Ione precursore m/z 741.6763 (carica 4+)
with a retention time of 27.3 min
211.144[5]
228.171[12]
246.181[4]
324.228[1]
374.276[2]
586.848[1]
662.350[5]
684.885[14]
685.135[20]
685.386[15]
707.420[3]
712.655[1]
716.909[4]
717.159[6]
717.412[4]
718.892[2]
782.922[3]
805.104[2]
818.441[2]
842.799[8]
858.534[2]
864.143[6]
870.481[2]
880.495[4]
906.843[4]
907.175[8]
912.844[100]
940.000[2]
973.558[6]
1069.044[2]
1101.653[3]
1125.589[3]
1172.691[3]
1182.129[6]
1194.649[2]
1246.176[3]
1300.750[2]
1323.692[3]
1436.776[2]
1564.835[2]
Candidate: VKPLLQVTRQEEELQAKDEELLKVK
P(correct): 99%
Modified residues: none
Calculated monoisotopic mass: 2962.6703 Da
Precursor error: +2.0 ppm
Matched intensity: 86%
Bonds covered: 13 of 24
From protein: Myosin-10 (MYH10, P35580)
Order not fixed by the main ion series: Q6-E13, E19-L22, V24-K25
Labelled peaks: 912.84 = y23^3; 685.14 = y23^4 isotope; 685.39 = y23^4 2nd isotope; 684.89 = y23^4; 228.17 = b2; 907.18 = b23^3 isotope; 842.80 = y21^3; 717.16 = y24^4 isotope; 864.14 = b22^3; 973.56 = y8; 211.14 = b2-NH3; 717.41 = y24^4 2nd isotope; 246.18 = y2; 906.84 = b23^3; 716.91 = y24^4; 880.50 = y22^3; 1172.69 = y10; 1101.65 = y9; 707.42 = y12^2; 805.10 = y20^3; 374.28 = y3; 858.53 = y7; 1300.75 = y11; 324.23 = internal PLL; 586.85 = y10^2

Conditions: The sample derives from Homo sapiens. Experimental condition: strain: HEK293T; material: cells; treatment: MAGED2 R446C bait; genotype: MAGED2 R446C. The digest was prepared with trypsin. The experiment used HCD for fragmentation.